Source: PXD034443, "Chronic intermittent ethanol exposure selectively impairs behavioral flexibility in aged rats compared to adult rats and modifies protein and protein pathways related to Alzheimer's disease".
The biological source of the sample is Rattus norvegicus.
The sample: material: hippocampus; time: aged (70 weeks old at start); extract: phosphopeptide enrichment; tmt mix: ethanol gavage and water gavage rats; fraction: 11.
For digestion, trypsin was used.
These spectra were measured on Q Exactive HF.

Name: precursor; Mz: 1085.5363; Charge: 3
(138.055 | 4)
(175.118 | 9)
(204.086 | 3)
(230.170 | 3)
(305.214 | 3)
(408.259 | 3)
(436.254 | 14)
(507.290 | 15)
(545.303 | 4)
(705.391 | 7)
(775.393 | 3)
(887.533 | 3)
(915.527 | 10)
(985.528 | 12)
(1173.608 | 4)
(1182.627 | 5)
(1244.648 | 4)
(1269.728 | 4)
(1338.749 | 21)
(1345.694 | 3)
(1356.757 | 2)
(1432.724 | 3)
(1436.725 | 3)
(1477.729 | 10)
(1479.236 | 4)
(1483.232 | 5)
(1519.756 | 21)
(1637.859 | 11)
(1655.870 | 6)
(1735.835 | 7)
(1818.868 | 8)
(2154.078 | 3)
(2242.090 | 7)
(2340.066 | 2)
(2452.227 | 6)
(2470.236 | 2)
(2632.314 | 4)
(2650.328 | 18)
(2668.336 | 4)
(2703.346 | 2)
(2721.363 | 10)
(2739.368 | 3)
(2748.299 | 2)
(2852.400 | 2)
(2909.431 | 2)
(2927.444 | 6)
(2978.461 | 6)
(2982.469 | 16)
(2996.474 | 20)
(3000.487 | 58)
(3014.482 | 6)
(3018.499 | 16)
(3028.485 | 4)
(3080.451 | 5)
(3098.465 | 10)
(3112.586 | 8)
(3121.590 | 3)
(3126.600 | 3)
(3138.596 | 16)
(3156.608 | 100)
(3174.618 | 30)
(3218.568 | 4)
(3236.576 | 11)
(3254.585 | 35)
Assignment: (tmtpro)-MAPTPIPTRS(ph)PSDSSTASTPITEQIER
Posterior probability: 98%
Not ruled out: none
Modified residues: a TMTpro tag on the N-terminus and phosphorylation on S10
Chemical formula: C128[13C]7H226N35[15N]2O51PS
Theoretical neutral mass: 3253.5862 Da
Source protein: Drebrin (Dbn1, Q07266)
Protein positions: 374-400
Assignments: 175.118 = y1, 305.214 = cleaved tag, 408.259 = a1, 436.254 = b1, 507.290 = b2, 545.303 = y4, 705.391 = b4, 775.393 = y6, 887.533 = a6, 915.527 = b6, 985.528 = y8, 1173.608 = y10, 1244.648 = y11, 1269.728 = b9, 1338.749 = b10-H3PO4, 1345.694 = y12, 1432.724 = y13, 1436.725 = b10, 1519.756 = y14, 1637.859 = b13-H3PO4, 1735.835 = b13, 1818.868 = y17, 2242.090 = y21-H3PO4, 2340.066 = y21, 2452.227 = y23-H3PO4, 2650.328 = y25-H3PO4, 2721.363 = y26-H3PO4, 2748.299 = y25, 3080.451 = b26, 3254.585 = precursor